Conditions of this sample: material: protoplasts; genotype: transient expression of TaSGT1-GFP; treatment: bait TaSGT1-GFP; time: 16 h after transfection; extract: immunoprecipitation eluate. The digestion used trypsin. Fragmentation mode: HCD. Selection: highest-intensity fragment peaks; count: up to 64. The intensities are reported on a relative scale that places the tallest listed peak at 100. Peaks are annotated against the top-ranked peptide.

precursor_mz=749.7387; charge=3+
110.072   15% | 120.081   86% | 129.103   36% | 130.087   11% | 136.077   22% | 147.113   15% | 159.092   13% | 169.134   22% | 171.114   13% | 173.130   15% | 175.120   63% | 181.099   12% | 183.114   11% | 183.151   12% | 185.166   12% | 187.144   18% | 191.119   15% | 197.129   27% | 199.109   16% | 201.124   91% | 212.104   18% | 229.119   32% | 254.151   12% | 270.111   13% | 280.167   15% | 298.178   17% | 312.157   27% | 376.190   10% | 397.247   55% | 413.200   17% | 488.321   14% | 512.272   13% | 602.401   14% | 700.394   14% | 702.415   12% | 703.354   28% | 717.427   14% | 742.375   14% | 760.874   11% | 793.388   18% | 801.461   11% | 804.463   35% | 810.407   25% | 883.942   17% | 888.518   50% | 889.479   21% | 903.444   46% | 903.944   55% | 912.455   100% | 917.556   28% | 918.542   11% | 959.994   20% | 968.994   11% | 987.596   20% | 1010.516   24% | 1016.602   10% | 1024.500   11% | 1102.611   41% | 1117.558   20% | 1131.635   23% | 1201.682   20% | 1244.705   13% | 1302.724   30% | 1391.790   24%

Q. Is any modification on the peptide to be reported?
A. No modification to report.

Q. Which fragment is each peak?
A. y1 = 175.120, y5 = 602.401, y6 = 717.427, y7 = 804.463, y8 = 917.556, y9 = 1016.602, y10 = 1131.635, y11 = 1244.705, y12 = 1391.790, b3 = 212.104, y6-NH3 = 700.394, PGD internal = 270.111, FID internal = 376.190, F immonium = 120.081, Y immonium = 136.077

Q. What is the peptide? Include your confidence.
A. GGPPGDLYVFIDVLSDSVLKR
Certainty: almost certain
Likely also present: VPTVDVSVVDLTVR (2+), giving b2 = 197.129, b3 = 298.178, b4 = 397.247, y4 = 488.321, b5 = 512.272, y6 = 702.415, y8 = 888.518, y10 = 1102.611, y11 = 1201.682, y12 = 1302.724